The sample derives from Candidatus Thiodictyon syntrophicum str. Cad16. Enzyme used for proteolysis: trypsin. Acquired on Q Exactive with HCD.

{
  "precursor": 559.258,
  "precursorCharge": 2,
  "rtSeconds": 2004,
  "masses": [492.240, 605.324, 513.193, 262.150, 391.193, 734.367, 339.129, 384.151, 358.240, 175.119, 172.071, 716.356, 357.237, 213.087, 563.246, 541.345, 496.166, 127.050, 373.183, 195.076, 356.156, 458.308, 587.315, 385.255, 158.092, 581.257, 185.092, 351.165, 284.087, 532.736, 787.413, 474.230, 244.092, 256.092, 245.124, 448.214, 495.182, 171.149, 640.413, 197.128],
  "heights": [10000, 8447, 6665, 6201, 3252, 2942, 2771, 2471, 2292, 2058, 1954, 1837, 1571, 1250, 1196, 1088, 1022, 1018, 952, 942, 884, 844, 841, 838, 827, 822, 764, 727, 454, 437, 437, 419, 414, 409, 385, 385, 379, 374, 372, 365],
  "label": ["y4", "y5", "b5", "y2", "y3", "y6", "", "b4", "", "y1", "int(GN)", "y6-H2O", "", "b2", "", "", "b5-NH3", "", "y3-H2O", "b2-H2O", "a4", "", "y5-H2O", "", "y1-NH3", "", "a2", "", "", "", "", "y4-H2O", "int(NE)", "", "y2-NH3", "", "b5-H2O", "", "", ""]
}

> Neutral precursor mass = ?
1116.501 Da [(m/z − 1.00728) × 2].

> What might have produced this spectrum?
[Gln->pyro-Glu]-QTGNELTESR
P(correct): 99%